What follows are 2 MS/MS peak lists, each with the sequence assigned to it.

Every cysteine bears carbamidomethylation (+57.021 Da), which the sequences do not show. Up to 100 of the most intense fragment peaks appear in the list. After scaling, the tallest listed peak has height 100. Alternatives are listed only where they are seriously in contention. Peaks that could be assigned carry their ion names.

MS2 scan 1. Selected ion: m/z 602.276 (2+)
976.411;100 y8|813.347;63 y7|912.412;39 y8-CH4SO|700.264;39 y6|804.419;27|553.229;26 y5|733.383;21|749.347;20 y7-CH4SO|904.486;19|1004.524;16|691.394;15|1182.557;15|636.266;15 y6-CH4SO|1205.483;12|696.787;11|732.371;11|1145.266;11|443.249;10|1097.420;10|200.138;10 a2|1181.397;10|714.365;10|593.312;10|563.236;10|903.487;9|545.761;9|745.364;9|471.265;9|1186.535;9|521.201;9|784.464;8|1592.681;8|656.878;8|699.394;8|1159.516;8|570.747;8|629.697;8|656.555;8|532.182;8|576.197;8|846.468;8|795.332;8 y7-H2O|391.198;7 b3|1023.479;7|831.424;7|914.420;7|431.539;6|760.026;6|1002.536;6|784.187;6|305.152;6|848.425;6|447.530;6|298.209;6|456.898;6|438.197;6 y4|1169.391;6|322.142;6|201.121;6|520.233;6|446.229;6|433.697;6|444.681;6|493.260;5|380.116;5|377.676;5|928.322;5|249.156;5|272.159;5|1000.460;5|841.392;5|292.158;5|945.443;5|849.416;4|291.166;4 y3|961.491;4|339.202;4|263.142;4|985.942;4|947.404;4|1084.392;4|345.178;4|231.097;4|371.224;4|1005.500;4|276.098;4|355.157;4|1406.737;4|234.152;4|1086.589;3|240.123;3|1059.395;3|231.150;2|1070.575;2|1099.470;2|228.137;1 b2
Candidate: NIYLM(ox)DM(ox)SGK, probability 0.99
Mods: oxidation on M5 and oxidation on M7
Elemental formula: C50H82N12O18S2
Monoisotopic mass: 1202.5311 Da
Bond coverage: 6 of 9
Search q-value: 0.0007
Species: Mus musculus
Observed mass: 1202.537 Da

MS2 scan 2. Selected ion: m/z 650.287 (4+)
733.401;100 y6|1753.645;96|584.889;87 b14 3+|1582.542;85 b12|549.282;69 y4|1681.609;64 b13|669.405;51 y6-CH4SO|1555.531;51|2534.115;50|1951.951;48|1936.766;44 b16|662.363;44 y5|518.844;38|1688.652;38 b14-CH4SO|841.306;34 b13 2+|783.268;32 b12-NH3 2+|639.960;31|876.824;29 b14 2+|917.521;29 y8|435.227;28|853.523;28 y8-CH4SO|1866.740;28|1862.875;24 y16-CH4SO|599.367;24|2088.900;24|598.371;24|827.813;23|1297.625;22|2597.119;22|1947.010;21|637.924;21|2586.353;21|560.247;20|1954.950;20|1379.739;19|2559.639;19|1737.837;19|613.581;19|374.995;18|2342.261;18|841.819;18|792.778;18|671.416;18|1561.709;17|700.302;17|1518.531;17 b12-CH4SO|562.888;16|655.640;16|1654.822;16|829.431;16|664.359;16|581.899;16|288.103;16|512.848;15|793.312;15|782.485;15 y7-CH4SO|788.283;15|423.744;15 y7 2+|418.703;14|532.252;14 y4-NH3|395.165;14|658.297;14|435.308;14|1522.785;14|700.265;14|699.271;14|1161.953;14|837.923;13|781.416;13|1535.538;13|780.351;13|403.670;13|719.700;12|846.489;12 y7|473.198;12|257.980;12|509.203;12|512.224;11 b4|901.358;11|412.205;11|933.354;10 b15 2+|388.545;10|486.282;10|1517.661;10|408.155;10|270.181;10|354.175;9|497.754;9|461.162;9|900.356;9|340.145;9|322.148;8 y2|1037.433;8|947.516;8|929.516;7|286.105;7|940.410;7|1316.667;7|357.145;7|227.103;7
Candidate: M(ox)HNLCCDNCHSHVALALNLM(ox)R, probability 0.90
Mods: oxidation on M1 and oxidation on M20
Elemental formula: C103H168N36O33S5
Monoisotopic mass: 2597.1178 Da
Bond coverage: 8 of 20
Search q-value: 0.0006
Species: Mus musculus
Observed mass: 2597.119 Da

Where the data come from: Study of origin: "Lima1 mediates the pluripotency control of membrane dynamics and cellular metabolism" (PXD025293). Sample: Mus musculus. Digestion of the proteins employed trypsin. The mass spectrometer used for acquisition was timsTOF Pro. Charge deconvolution was applied to those fragments whose charge was readable.